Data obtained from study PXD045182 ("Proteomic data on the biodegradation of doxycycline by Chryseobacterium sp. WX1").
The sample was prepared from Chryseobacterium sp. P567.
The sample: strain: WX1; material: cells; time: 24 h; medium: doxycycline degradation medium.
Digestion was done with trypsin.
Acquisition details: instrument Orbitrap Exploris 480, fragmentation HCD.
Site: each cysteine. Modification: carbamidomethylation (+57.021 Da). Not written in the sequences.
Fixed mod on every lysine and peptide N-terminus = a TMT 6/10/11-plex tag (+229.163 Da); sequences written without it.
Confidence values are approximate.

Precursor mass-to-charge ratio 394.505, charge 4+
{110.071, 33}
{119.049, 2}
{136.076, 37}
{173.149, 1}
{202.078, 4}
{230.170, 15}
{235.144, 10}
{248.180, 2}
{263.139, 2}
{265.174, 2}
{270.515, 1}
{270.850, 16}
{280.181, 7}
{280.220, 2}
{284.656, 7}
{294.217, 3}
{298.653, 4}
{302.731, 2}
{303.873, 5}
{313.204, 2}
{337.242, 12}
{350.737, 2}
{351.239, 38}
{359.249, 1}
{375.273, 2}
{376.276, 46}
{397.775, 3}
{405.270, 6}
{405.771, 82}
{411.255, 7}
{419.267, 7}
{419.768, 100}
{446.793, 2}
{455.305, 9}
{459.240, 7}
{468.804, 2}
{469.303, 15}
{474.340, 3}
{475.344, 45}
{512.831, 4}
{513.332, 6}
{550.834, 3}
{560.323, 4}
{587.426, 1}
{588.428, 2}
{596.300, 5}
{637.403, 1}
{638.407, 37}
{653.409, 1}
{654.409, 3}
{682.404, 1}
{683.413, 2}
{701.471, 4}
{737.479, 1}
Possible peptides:
1. KNHVYVK (very strong, 99%)
PTMs: only the fixed ones | Calculated monoisotopic mass: 1573.9913 Da | Bonds covered: 6 of 6
What each peak is: 110.07 (Imm-H), 136.08 (Imm-Y), 230.17 (tag ion), 235.14 (int(VY-CO)), 263.14 (int(VY)), 280.18 (b3^3), 294.22 (b1^2), 313.20 (b4^3), 351.24 (b2^2), 359.25 (y1-NH3), 376.28 (y1), 411.26 (b3-NH3^2), 419.77 (b3^2), 469.30 (b4^2), 475.34 (y2), 550.83 (b5^2), 587.43 (b1), 638.41 (y3), 701.47 (b2), 737.48 (y4)